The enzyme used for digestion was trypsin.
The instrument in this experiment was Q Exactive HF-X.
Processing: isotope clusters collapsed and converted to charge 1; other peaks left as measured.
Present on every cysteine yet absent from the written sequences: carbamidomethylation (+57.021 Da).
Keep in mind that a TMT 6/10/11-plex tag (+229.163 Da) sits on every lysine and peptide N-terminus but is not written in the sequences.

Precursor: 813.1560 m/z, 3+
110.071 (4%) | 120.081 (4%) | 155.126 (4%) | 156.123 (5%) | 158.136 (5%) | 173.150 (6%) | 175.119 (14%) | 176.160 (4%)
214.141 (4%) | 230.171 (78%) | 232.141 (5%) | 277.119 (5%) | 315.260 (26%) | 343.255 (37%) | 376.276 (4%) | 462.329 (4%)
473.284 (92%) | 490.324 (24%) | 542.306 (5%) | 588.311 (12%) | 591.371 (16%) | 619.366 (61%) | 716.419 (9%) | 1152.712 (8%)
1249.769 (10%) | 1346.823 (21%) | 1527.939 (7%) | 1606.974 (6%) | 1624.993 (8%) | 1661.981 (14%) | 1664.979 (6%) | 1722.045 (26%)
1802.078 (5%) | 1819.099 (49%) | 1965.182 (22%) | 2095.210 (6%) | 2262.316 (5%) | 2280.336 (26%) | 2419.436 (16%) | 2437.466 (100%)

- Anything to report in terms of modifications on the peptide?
  Yes. Present: deamidation on N11.

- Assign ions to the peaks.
  175.119,y1
232.141,y2
473.284,y5
588.311,y6
1527.939,y10
1624.993,y11
1722.045,y12
1819.099,y13
2095.210,y15
343.255,b1
490.324,b2
619.366,b3
716.419,b4
1965.182,b11
1802.078,y13-NH3
1346.823,b8-H2O
315.260,a1
462.329,a2
591.371,a3
2437.466,p
277.119,internal FE
1152.712,internal PPKKQN(+0.98)
120.081,immonium F
230.171,intact tag

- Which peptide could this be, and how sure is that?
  {"IFEPPPPKKQN(+0.98)GAIGR": "99%"}

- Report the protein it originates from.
  ATP-dependent RNA helicase DHX15 (DHX15, O43143), residues 400 to 415.

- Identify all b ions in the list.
  b1, b2, b3, b4 and b11.

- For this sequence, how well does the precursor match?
  By calculation the m/z is 813.1560, which means an error of 0.0 ppm.

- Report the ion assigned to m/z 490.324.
  The signal at m/z 490.324 is annotated b2: the first 2 residues (IF), charge 1+.